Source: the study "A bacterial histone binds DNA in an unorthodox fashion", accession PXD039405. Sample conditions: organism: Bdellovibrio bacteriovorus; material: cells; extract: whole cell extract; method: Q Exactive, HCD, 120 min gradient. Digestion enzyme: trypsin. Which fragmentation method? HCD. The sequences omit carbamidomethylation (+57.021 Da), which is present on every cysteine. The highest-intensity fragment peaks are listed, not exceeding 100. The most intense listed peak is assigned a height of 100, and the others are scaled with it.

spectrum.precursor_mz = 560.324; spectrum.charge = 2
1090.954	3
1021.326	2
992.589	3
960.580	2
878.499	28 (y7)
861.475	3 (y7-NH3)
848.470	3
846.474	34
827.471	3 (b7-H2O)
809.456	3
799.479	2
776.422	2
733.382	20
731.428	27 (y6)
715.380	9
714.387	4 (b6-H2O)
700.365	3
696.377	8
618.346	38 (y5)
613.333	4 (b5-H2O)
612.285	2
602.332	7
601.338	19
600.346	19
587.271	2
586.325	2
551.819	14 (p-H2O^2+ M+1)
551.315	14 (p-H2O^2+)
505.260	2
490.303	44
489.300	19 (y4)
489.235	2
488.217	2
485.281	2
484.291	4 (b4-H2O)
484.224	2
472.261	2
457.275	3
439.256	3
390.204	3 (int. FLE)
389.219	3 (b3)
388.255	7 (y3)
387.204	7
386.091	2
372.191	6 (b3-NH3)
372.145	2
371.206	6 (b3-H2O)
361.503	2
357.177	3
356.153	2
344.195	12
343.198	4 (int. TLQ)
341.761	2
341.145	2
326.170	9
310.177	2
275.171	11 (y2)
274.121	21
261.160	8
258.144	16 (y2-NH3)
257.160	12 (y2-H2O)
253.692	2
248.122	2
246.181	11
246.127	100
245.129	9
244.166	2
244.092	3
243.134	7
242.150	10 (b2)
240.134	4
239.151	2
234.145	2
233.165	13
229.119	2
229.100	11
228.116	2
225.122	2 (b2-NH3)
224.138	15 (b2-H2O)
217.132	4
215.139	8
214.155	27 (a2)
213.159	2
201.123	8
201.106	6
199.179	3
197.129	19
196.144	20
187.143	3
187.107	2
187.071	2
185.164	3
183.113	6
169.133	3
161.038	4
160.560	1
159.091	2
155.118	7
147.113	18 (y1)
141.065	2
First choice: QLFLETLQK, near certain
PTMs: none | Calculated monoisotopic mass: 1118.6336 Da | Cleavages seen: 7 of 8 | Source protein: Shikimate synthase (B9G79_02040, A0A1Z3N4N3) | Position in protein: 64-72 | Species: Bdellovibrio bacteriovorus | Observed mass: 1118.633 Da